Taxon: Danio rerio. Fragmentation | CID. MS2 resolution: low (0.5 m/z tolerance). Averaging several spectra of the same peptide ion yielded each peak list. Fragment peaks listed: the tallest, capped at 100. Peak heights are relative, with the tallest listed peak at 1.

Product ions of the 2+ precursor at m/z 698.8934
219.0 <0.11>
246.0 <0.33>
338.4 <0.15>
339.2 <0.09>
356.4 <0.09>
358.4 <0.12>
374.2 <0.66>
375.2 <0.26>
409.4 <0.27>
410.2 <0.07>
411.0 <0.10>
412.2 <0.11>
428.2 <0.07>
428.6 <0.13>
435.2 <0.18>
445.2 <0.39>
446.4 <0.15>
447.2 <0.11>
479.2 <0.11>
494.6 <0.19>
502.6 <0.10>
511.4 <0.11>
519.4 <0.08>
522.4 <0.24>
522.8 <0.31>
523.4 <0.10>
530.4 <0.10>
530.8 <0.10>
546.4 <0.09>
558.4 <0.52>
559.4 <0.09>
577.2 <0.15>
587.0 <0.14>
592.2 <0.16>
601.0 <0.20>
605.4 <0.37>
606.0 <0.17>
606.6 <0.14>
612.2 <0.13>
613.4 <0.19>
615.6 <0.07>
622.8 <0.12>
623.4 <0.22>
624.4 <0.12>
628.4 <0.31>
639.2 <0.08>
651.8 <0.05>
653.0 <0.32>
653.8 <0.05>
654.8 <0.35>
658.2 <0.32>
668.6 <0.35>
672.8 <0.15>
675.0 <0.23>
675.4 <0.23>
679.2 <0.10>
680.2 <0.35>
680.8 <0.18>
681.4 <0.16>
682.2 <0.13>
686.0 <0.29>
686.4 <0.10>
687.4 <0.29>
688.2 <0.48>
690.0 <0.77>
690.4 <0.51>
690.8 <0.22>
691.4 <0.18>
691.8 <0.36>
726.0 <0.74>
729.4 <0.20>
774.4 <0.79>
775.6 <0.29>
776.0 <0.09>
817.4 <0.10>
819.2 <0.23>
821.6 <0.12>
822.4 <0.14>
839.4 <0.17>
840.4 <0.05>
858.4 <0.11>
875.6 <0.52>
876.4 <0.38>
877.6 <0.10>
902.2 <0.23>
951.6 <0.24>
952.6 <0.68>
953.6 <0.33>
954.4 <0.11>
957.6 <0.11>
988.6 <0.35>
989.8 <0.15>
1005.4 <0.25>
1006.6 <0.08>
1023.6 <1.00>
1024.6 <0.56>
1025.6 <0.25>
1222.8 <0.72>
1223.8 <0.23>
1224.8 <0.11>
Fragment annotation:
246.0: y2
374.2: y3
445.2: y4
558.4: y5
687.4: y6
774.4: y7
875.6: y8
988.6: y9
530.4: y10^2
587.0: y11^2
338.4: b3
409.4: b4
522.4: b5
623.4: b6
839.4: b8
952.6: b9
1023.6: b10
1222.8: b12
428.2: y4-NH3
605.4: b6-H2O
822.4: b8-NH3
690.0: p-H2O^2
410.2: b4 13C
446.4: y4 13C
559.4: y5 13C
775.6: y7 13C
840.4: b8 13C
876.4: y8 13C
953.6: b9 13C
1024.6: b10 13C
1223.8: b12 13C
Call: Q[-17.0265]LLALTSELAQAR - 99%
Theoretical neutral mass: 1395.7722 Da
Cleavages seen: 11 of 12